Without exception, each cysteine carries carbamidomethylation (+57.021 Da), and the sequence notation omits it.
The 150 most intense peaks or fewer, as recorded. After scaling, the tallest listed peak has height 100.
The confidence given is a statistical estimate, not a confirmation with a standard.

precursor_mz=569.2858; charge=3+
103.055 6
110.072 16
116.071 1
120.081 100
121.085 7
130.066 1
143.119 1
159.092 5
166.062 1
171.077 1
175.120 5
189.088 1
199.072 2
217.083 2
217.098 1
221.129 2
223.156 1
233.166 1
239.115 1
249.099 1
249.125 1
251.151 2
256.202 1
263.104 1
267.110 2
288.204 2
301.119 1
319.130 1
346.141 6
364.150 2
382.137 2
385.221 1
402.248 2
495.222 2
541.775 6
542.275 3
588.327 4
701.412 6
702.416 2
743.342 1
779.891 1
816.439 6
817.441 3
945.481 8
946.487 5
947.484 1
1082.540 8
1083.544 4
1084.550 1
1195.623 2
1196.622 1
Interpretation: FN(deam)TFIHEDIWNIR [0.95]
Calculated mass: 1704.8260 Da | Precursor mass error: +5.6 ppm | Matched intensity: 93% | Bond coverage: 12 of 12 | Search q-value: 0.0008 | Source protein: Ribonuclease 4 (RNASE4, P34096) | Residues: 70-82 | Neutral mass: 1704.836 Da
Peak labels: {"120.081": "immonium F", "110.072": "immonium H", "1082.540": "y8", "945.481": "y7", "121.085": "immonium F isotope", "541.775": "y8^2", "701.412": "y5", "816.439": "y6", "346.141": "b3-H2O", "175.120": "y1", "946.487": "y7 isotope", "159.092": "immonium W", "1083.544": "y8 isotope", "588.327": "y4", "542.275": "y8^2 isotope", "817.441": "y6 isotope", "382.137": "int HED", "267.110": "int HE", "702.416": "y5 isotope", "217.083": "int N(deam)T", "402.248": "y3", "364.150": "b3", "251.151": "int IH", "288.204": "y2", "221.129": "int TF-CO", "199.072": "int N(deam)T-H2O", "1195.623": "y9", "495.222": "int IHED", "263.104": "b2", "249.125": "int TF", "947.484": "y7 2nd isotope", "1196.622": "y9 isotope", "249.099": "int HE-H2O", "239.115": "int HE-CO", "385.221": "y3-NH3", "1084.550": "y8 2nd isotope", "779.891": "y12^2", "189.088": "int N(deam)T-CO", "223.156": "int IH-CO"}

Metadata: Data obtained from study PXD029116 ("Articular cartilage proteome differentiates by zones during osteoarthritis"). The sample was prepared from Homo sapiens. Sample details: material: articular cartilage; extract: deep zone. Proteins were cut into peptides with trypsin. Tandem mass spectra were obtained on Q Exactive.